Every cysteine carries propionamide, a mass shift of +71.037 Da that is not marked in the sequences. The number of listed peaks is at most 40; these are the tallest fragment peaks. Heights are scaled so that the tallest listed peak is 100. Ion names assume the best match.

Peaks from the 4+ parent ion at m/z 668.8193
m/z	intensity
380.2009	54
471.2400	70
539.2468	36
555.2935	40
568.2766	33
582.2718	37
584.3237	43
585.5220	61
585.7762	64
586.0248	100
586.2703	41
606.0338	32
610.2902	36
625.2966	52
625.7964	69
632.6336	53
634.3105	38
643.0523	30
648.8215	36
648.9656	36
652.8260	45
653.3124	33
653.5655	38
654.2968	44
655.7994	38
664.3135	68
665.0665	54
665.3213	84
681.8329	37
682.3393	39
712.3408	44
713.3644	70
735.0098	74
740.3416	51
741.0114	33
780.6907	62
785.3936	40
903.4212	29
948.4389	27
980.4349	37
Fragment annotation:
555.29 → y5
625.30 → y11++
681.83 → y12++
980.43 → y17++
585.52 → y20++++
610.29 → y21++++
471.24 → b4
584.32 → b5
713.36 → b6
655.80 → b11++
712.34 → b12++
740.34 → b19+++
582.27 → b10-H2O++
664.31 → parent-H2O++++
585.78 → y20++++ 13C
586.02 → y20++++ 13C2
586.27 → y20++++ 13C3
625.80 → y11++ 13C
682.34 → y12++ 13C
Top hit: SFVHLEPM(ox)SHELPCGHTQTVQAH (confidence 80%); SFVHLEP(ox)MSHELPCGHTQTVQAH (confidence 10%)
Too few site-determining ions to place the modification firmly.
From protein: Alpha-2-macroglobulin (A2M, P01023)
Measured neutral mass: 2671.248 Da

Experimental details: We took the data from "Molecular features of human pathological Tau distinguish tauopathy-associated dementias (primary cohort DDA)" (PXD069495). This sample is of Homo sapiens origin. Recorded for this sample: material: cerebral cortex; clinical group: chronic traumatic encephalopathy; extract: sarkosyl-insoluble fraction. Peptides were generated by digestion with trypsin. Mass spectrometer used: timsTOF Pro.